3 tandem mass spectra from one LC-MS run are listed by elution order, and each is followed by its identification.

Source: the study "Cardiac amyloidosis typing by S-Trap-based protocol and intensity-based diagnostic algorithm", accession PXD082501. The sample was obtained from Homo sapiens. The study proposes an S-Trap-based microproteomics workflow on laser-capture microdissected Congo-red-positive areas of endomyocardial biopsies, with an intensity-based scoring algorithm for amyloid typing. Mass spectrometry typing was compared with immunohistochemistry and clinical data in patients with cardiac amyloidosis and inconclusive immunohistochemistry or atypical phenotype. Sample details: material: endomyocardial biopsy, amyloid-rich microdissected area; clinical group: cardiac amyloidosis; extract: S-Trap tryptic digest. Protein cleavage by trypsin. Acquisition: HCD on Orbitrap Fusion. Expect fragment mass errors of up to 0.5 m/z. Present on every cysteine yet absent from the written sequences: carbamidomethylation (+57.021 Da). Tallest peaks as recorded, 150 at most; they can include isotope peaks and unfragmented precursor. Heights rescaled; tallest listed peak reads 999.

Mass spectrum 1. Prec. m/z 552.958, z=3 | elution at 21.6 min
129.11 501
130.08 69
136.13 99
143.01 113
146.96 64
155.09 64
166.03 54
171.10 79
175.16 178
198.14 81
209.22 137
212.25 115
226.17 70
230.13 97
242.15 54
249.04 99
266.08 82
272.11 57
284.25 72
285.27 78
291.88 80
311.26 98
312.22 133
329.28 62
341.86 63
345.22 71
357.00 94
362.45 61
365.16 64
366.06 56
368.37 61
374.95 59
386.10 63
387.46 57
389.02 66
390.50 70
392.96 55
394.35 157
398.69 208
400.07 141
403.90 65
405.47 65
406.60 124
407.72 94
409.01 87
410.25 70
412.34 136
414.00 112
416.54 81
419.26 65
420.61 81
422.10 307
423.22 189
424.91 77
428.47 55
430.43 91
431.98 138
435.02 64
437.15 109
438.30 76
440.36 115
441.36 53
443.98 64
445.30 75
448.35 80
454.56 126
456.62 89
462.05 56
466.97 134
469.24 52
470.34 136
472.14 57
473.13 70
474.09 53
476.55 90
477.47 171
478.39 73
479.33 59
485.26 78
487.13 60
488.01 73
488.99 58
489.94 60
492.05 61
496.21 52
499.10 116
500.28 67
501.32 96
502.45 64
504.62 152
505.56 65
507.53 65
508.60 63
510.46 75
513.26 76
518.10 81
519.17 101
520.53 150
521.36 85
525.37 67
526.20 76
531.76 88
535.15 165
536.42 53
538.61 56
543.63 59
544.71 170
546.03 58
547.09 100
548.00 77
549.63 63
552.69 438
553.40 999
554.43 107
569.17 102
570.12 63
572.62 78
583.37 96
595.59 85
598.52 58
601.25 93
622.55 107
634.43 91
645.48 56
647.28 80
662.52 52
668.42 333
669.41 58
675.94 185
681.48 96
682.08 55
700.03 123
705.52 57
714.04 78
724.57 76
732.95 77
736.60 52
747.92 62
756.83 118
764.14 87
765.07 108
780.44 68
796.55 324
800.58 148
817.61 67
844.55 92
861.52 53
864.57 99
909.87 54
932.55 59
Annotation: 175.16 is y(1) +R, 312.22 is y(2) +H, 440.36 is y(3) +Q, 668.42 is y(5) +DL, 796.55 is y(6) +K, 398.69 is y(6)^2, 634.43 is y(10)^2, 765.07 is y(12)^2 +NM[+15.9949], 647.28 is b(5), 861.52 is b(7) +TI, 501.32 is b(4)-18, 669.41 is y(5) isotope
Putative IDs:
1. KNM[+15.9949]EQTIKDLQHR 99%
Molecular formula: C68H117N23O23S
Monoisotopic mass: 1655.8413 Da
Observed mass: 1655.852 Da

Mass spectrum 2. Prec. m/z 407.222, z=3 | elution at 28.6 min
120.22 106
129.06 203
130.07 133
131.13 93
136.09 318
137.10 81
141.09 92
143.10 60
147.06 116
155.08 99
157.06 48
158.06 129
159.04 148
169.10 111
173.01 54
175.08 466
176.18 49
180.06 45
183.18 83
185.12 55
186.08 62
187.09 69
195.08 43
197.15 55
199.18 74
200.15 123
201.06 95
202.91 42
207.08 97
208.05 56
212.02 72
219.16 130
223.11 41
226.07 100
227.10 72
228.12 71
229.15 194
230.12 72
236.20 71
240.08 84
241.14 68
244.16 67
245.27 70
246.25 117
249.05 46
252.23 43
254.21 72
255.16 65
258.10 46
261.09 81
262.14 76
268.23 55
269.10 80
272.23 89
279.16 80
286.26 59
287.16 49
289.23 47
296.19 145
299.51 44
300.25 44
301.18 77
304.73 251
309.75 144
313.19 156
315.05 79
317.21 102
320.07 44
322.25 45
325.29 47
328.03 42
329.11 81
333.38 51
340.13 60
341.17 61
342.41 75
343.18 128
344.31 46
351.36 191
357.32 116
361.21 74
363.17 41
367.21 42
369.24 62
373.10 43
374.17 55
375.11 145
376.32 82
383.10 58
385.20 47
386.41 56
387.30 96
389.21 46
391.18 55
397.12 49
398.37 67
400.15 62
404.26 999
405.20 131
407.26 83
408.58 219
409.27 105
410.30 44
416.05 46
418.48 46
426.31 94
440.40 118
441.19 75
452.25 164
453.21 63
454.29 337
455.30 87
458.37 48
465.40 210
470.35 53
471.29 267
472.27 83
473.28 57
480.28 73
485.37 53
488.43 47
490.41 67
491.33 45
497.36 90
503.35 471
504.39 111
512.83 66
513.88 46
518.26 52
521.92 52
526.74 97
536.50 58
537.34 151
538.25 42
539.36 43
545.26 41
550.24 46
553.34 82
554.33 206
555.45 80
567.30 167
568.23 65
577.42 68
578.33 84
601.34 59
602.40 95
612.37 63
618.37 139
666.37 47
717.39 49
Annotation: 175.08 is y(1) +R, 246.25 is y(2) +A, 317.21 is y(3) +A, 404.26 is y(4) +S, 503.35 is y(5) +V, 602.40 is y(6) +V, 244.16 is b(2) +KD, 357.32 is b(3) +L, 471.29 is b(4) +N, 618.37 is b(5) +M[+15.9949], 309.75 is b(5)^2, 717.39 is b(6) +V, 452.25 is b(8)^2 +VS, 229.15 is y(2)-17, 454.29 is b(4)-17, 405.20 is y(4) isotope, 455.30 is b(4)-17 isotope, 472.27 is b(4) isotope, 504.39 is y(5) isotope
Putative IDs:
1. KDLNM[+15.9949]VVSAAR 99%
Molecular formula: C50H90N16O17S
Monoisotopic mass: 1218.6391 Da
Observed mass: 1218.644 Da

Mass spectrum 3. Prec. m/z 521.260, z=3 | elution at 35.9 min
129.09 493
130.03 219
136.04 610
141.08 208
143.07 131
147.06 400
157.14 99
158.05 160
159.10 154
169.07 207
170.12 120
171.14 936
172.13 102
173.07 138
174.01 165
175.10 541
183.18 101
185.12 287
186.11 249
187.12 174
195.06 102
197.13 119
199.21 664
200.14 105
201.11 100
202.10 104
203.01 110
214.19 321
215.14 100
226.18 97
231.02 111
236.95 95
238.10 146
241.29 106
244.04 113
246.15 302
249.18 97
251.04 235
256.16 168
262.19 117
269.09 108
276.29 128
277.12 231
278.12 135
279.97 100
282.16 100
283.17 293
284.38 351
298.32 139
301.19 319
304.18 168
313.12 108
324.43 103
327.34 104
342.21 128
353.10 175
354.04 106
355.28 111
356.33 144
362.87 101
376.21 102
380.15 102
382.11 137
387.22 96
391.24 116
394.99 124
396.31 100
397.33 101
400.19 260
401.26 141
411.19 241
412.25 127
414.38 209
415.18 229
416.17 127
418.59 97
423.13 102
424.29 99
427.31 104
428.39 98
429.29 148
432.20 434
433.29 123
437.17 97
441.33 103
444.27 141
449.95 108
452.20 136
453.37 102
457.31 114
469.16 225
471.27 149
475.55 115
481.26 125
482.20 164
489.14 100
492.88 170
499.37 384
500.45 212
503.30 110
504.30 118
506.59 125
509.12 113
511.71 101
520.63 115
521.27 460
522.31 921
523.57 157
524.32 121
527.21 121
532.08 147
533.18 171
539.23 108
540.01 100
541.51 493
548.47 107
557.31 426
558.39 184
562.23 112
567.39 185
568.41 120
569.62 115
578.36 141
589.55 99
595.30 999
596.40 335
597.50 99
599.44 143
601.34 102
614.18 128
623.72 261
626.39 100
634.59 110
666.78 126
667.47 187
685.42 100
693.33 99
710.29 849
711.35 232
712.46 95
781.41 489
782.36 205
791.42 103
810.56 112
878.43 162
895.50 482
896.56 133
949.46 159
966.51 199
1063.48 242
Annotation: 175.10 is y(1) +R, 304.18 is y(2) +E, 432.20 is y(3) +Q, 595.30 is y(4) +Y, 710.29 is y(5) +D, 781.41 is y(6) +A, 895.50 is y(7) +N, 966.51 is y(8) +A, 1063.48 is y(9) +P, 199.21 is b(2) +VV, 499.37 is b(5) +VNS, 667.47 is b(7) +PA, 157.14 is y(1)-18, 693.33 is y(5)-17, 481.26 is b(5)-18, 171.14 is a(2), 298.32 is b(3) or y(4)^2, 391.24 is b(8)^2 or y(6)^2, 578.36 is b(6)-18 or y(4)-17, 136.04 is imm(Y), 433.29 is y(3) isotope, 711.35 is y(5) isotope, 782.36 is y(6) isotope, 896.56 is y(7) isotope
Putative IDs:
1. VVVNSPANADYQER 99%
Molecular formula: C66H104N20O24
Monoisotopic mass: 1560.7532 Da
Observed mass: 1560.758 Da